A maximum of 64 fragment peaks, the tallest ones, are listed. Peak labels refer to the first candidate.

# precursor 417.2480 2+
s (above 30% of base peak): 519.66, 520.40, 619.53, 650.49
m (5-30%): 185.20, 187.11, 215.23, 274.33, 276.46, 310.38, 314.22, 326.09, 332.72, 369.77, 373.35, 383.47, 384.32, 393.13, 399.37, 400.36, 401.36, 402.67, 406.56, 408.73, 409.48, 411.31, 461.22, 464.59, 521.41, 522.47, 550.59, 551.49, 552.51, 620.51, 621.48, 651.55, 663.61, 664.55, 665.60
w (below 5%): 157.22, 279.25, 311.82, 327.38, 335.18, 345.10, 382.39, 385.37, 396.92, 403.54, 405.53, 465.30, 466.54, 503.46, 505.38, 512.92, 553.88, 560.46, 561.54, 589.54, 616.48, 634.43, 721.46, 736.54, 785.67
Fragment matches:
m/z 274.33: y2 +VR
m/z 373.35: y3 +V
m/z 520.40: y4 +F
m/z 619.53: y5 +V
m/z 310.38: y5 2+
m/z 215.23: b2 +DV
m/z 314.22: b3 +V
m/z 461.22: b4 +F
m/z 560.46: b5 +V
m/z 157.22: y1-H2O
m/z 503.46: y4-NH3
m/z 187.11: a2
m/z 521.41: y4 isotope
m/z 620.51: y5 isotope
Suggested sequence: DVVFVVR (high)
Molecular formula: C39H64N10O10 | Bonds covered: 4 of 6 | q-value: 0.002 | Precursor neutral mass: 832.481 Da

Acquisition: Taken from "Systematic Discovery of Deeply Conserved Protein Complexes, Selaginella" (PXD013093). Sampled organism(s): Selaginella moellendorffii. enzyme=trypsin. The peptides were measured on Orbitrap Fusion Lumos. Expect fragment mass errors of up to 0.5 m/z.